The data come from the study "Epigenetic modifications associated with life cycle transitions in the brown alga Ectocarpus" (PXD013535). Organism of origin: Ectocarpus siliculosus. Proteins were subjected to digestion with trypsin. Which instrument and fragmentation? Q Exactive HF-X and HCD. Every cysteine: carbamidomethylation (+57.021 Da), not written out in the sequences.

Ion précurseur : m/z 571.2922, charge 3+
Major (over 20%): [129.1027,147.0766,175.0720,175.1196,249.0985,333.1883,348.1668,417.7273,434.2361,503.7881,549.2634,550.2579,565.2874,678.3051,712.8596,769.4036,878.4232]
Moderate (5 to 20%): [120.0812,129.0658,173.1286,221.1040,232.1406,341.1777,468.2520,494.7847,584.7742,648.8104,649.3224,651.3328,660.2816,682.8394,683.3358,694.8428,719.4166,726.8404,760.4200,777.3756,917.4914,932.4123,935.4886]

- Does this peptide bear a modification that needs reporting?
  None.

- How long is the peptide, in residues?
  A total of 15 residues.

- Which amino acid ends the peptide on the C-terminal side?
  R = arginine.

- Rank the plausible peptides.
  SSLKRFDTVEDTTGR - high

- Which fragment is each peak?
  175.12 [y1] | 232.14 [y2] | 333.19 [y3] | 434.24 [y4] | 549.26 [y5] | 678.31 [y6] | 777.38 [y7] | 878.42 [y8] | 648.81 [y11^2] | 712.86 [y12^2] | 769.40 [y13^2] | 175.07 [b2] | 719.42 [b6] | 417.73 [b7^2] | 935.49 [b8] | 468.25 [b8^2] | 917.49 [b8-H2O] | 147.08 [a2] | 565.29 [precursor-H2O^3] | 120.08 [F immonium]